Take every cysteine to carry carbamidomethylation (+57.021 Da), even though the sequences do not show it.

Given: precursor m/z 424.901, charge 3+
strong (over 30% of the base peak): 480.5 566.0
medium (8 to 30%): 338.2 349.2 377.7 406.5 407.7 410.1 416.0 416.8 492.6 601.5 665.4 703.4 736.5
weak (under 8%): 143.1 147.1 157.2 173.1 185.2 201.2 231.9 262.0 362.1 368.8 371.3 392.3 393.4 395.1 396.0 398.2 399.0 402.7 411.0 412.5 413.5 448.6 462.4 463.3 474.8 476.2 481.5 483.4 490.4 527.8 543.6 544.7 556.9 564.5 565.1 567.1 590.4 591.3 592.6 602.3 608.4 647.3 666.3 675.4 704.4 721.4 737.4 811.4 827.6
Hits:
1. AAFIHAAEISSR	very strong, 99%
Modified residues: none | Calculated mass: 1271.6622 Da | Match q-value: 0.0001 | Order not fixed by the main ion series: I4-A7, S10-R12
Annotation: 143.1 -> b(2), 349.2 -> y(3), 377.7 -> y(10) 3+, 406.5 -> b(8) 2+, 462.4 -> y(4), 492.6 -> y(9) 2+, 566.0 -> y(10) 2+, 591.3 -> y(5), 601.5 -> y(11) 2+, 811.4 -> b(8)

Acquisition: Experimental condition: organism: Azotobacter chroococcum; strain: NCIMB 8003; material: cells. Digestion enzyme: trypsin. Acquisition: CID on Orbitrap Fusion. Fragments were measured at unit resolution, so match them within 0.5 m/z.